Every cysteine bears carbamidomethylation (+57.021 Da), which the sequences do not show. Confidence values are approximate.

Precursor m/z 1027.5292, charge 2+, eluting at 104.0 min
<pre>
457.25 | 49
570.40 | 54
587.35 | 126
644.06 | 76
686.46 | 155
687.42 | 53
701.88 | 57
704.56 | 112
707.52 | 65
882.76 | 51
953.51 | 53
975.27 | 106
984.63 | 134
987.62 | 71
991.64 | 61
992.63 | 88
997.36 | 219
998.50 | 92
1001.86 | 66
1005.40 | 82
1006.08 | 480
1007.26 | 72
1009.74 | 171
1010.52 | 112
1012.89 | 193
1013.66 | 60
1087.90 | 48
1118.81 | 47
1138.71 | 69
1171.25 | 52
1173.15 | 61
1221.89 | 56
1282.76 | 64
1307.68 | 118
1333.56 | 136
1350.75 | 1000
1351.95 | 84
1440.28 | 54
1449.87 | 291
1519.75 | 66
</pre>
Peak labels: y6 707.52; y9 1138.71; y11 1350.75; y12 1449.87; b6 704.56; b5-18 587.35; b6-18 686.46
Best candidate: QYVTIVPDYPK[Carbamyl]EGVQFK
ID confidence: 35%
Other contenders: none close
Measured neutral mass: 2053.044 Da

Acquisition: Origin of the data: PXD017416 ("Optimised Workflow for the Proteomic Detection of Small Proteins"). Sample from Bacillus subtilis subsp. subtilis str. 168. Protein cleavage by trypsin. Fragmented using CID. Expect fragment mass errors of up to 0.5 m/z.